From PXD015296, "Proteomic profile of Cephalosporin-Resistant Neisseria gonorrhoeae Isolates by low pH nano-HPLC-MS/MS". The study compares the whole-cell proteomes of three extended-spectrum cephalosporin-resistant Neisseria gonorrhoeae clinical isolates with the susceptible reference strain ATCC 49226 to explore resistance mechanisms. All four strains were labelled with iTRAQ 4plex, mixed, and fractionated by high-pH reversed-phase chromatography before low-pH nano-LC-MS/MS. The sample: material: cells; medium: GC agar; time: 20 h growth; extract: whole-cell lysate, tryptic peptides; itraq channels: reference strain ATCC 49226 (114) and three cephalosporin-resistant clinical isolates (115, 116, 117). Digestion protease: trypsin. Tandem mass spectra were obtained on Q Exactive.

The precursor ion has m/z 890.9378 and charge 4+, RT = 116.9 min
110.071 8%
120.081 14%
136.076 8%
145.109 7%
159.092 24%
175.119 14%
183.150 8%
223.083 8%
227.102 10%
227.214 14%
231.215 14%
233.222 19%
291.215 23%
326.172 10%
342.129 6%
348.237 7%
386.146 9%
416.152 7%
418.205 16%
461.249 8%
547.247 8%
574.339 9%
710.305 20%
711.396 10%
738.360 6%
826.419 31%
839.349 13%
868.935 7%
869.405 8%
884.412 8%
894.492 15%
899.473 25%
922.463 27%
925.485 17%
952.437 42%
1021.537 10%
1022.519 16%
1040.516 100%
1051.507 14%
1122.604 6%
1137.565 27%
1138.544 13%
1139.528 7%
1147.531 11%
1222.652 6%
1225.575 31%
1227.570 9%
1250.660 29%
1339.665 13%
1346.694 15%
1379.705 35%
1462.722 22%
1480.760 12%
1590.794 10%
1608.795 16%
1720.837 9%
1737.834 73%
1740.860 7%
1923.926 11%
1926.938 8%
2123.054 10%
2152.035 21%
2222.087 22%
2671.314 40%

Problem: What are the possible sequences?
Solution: [+144.1021]-STQLHDVDPIETQEWLDALSSVLEYEGGER
Conf.: 0.99
Other possibilities: none

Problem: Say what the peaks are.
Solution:
m/z 110.071: imm. H
m/z 136.076: imm. Y
m/z 145.109: tag ion
m/z 159.092: imm. W
m/z 175.119: y1
m/z 326.172: internal DPI
m/z 418.205: y4
m/z 461.249: b3
m/z 547.247: y5
m/z 574.339: b4
m/z 710.305: y6
m/z 711.396: b5
m/z 826.419: b6
m/z 839.349: y7
m/z 925.485: b7
m/z 952.437: y8
m/z 1022.519: b8-H2O
m/z 1040.516: b8
m/z 1051.507: y9
m/z 1137.565: b9
m/z 1138.544: y10
m/z 1147.531: y20-NH3++
m/z 1222.652: a10
m/z 1225.575: y11
m/z 1250.660: b10
m/z 1379.705: b11
m/z 1462.722: b12-H2O
m/z 1480.760: b12
m/z 1590.794: b13-H2O
m/z 1608.795: b13
m/z 1720.837: b14-NH3
m/z 1737.834: b14
m/z 1923.926: b15
m/z 2152.035: b17

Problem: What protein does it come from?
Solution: Pyruvate dehydrogenase E1 component (aceE, A0A1D3IEW3), residues 2 to 31; number of other genes with the same peptide: 1.

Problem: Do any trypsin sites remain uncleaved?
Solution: No site was missed.